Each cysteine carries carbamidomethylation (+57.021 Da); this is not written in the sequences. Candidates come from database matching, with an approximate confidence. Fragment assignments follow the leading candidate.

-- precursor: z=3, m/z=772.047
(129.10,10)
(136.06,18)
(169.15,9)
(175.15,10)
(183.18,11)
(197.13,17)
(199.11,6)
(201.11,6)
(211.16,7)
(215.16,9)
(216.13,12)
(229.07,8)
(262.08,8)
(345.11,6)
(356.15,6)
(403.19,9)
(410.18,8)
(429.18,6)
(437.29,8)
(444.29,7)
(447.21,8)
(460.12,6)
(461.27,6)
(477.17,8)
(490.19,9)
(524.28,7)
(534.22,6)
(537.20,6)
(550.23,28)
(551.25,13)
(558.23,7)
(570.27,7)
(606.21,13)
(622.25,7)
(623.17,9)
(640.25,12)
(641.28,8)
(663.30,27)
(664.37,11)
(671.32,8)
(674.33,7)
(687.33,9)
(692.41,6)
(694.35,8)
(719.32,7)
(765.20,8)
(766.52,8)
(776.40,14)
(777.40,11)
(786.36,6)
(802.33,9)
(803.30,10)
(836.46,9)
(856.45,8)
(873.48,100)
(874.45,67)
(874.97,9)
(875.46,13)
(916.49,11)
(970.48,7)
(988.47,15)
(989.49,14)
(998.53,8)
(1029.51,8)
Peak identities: y(1) +R 175.15 | y(3) +NN 403.19 | y(4) +F 550.23 | y(5) +L 663.30 | y(6) +L 776.40 | y(7) +P 873.48 | y(7)^2 437.29 | y(8) +D 988.47 | b(2) +TN 216.13 | b(4) +FN 477.17 | b(5) +Y 640.25 | b(7) +PV 836.46 | y(7)-NH3 856.45 | y(8)-H2O 970.48 | b(2)-NH3 199.11 | b(3)-H2O 345.11 | b(4)-NH3 460.12 | b(5)-H2O 622.25 | b(5)-NH3 623.17 | b(6)-H2O 719.32 | Imm-Y 136.06 | y(4) isotope 551.25 | y(5) isotope 664.37 | y(7) isotope 874.45
Candidate: TNFNYPVVNNYDPLLFNNR
Assignment confidence: almost certain
Alternative assignments: none
Calculated monoisotopic mass: 2313.1178 Da; Share of listed intensity explained: 55%; Backbone bonds with an ion: 11 of 18; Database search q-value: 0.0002; Organism: Trichodesmium erythraeum; Neutral mass: 2313.119 Da

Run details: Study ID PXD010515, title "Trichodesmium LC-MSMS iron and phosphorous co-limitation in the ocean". The analysed material came from Trichodesmium erythraeum IMS101. Sample conditions: strain: IMS101. Enzyme: trypsin. Data acquired on Orbitrap Fusion. Fragments were measured at unit resolution, so match them within 0.5 m/z.